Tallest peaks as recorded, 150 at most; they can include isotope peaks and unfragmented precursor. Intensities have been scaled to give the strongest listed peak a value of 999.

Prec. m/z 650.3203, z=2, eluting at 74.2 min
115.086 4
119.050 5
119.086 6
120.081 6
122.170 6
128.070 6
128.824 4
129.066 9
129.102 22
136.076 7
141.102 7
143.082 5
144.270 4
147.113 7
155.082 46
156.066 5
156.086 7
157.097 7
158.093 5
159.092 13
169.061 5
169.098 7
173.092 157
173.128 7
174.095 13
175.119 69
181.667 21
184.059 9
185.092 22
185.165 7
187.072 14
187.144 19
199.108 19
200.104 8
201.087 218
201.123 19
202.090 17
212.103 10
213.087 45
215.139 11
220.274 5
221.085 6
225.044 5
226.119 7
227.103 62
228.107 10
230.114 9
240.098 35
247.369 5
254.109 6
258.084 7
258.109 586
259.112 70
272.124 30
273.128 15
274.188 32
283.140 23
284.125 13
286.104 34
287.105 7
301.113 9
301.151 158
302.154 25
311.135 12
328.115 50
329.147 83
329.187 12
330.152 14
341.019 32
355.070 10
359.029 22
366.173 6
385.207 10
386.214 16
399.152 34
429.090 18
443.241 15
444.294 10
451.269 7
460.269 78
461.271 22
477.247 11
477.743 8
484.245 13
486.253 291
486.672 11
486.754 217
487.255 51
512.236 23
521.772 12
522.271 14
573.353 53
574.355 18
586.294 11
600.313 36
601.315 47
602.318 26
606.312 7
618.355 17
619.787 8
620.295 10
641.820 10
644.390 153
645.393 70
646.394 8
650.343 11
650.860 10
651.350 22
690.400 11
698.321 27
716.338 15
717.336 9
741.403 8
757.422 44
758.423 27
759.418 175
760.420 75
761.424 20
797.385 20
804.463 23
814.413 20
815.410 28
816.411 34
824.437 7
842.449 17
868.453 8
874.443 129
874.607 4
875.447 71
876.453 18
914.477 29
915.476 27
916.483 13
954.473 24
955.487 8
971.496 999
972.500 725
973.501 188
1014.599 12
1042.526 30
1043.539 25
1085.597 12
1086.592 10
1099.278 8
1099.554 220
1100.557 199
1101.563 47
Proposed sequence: AEGAPDDALWVR (confidence 99%)
Mods: none | Monoisotopic mass: 1298.6255 Da | Explained intensity: 81% | Bonds covered: 10 of 11 | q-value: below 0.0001 | From protein: Long-chain-fatty-acid--AMP ligase FadD32 (fadD32, O53580) | Location: 462-473 | Taxon: Mycobacterium tuberculosis
Explained peaks:
129.066	internal GA
141.102	internal AP-CO
158.093	y1-NH3
159.092	imm(W)
169.061	internal EG-H2O
169.098	internal AP
173.092	a2
174.095	a2 13C
175.119	y1
185.092	internal PD-CO
187.072	internal EG
201.087	b2
202.090	b2 13C
213.087	internal PD
226.119	internal GAP
230.114	a3
240.098	b3-H2O
258.109	b3
259.112	b3 13C
274.188	y2
284.125	internal APD
301.151	a4
302.154	a4 13C
311.135	b4-H2O
328.115	internal PDD
329.147	b4
330.152	b4 13C
399.152	internal APDD
443.241	y3-NH3
460.269	y3
461.271	y3 13C
477.247	y8-H2O++
486.253	y8++
486.754	y8++ 13C
487.255	y8++ 13C2
512.236	internal PDDAL
521.772	y9++
522.271	y9++ 13C
573.353	y4
574.355	y4 13C
644.390	y5
645.393	y5 13C
646.394	y5 13C2
698.321	internal PDDALW
741.403	y6-H2O
759.418	y6
760.420	y6 13C
761.424	y6 13C2
874.443	y7
875.447	y7 13C
876.453	y7 13C2
954.473	y8-NH3
971.496	y8
972.500	y8 13C
973.501	y8 13C2
1042.526	y9
1099.554	y10
1100.557	y10 13C
1101.563	y10 13C2
Looks chimeric with: GVDIVVDPVGGDR (2+), giving b2 157.097, b3 272.124, b4 385.207, y6 600.313, y8 814.413

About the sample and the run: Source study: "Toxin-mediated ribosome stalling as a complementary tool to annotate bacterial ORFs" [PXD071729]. The sample material stems from Mycobacterium tuberculosis H37Rv. The enzyme used for digestion was trypsin. The spectra were recorded on Orbitrap Eclipse.